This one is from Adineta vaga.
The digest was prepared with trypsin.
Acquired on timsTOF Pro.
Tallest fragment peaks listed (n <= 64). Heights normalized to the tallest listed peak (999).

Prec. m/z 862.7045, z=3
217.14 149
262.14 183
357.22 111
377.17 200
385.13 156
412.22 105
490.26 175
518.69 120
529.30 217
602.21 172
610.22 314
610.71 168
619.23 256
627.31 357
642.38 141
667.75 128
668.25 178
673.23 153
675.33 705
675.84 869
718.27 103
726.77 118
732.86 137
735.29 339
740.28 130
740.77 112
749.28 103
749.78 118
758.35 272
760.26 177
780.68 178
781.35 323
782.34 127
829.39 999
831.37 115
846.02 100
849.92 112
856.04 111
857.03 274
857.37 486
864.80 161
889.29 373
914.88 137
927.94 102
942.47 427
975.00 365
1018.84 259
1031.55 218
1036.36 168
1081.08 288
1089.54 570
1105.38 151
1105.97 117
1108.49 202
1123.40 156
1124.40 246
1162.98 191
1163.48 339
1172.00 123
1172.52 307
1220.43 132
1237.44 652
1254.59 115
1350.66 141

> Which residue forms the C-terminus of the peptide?
Lysine, written K.

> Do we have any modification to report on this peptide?
Yes, it has carbamidomethylation on C1 and carbamidomethylation on C4.

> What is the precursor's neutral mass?
2585.092 Da, calculated as (m/z − 1.00728) × 3.

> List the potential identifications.
C(cam)SHC(cam)QSEFSNPYFLAMHIDDK - 99%

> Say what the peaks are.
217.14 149 n/a
262.14 183 y(2)
357.22 111 n/a
377.17 200 y(3)
385.13 156 b(3)
412.22 105 n/a
490.26 175 y(4)
518.69 120 b(8)^2
529.30 217 n/a
602.21 172 n/a
610.22 314 b(10)-H2O^2
610.71 168 b(10)-NH3^2
619.23 256 b(10)^2
627.31 357 y(5)
642.38 141 n/a
667.75 128 b(11)^2
668.25 178 b(11)^2+i
673.23 153 b(5)
675.33 705 y(11)^2
675.84 869 y(11)^2+i
718.27 103 n/a
726.77 118 n/a
732.86 137 n/a
735.29 339 n/a
740.28 130 b(12)-H2O^2
740.77 112 b(12)-NH3^2
749.28 103 b(12)^2
749.78 118 b(12)^2+i
758.35 272 y(6)
760.26 177 b(6)
780.68 178 n/a
781.35 323 n/a
782.34 127 n/a
829.39 999 y(7)
831.37 115 n/a
846.02 100 n/a
849.92 112 n/a
856.04 111 n/a
857.03 274 parent-NH3^3
857.37 486 parent-NH3^3+i
864.80 161 n/a
889.29 373 b(7)
914.88 137 b(15)^2
927.94 102 n/a
942.47 427 y(8)
975.00 365 n/a
1018.84 259 n/a
1031.55 218 n/a
1036.36 168 b(8)
1081.08 288 n/a
1089.54 570 y(9)
1105.38 151 b(9)-H2O
1105.97 117 n/a
1108.49 202 n/a
1123.40 156 b(9)
1124.40 246 n/a
1162.98 191 b(19)^2
1163.48 339 b(19)^2+i
1172.00 123 n/a
1172.52 307 n/a
1220.43 132 b(10)-NH3
1237.44 652 b(10)
1254.59 115 n/a
1350.66 141 n/a

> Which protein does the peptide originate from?
THAP-type domain-containing protein (BJG266_LOCUS33947, A0A815FZP5, Adineta steineri), residues 998 to 1018 (not unique: other genes encoding it, 6).

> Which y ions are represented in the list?
y2, y3, y4, y5, y6, y7, y8, y9 and y11.

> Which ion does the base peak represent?
That peak, m/z 829.39, is y(7): the last 7 residues (AMHIDDK), charge 1+.

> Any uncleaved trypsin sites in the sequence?
None present.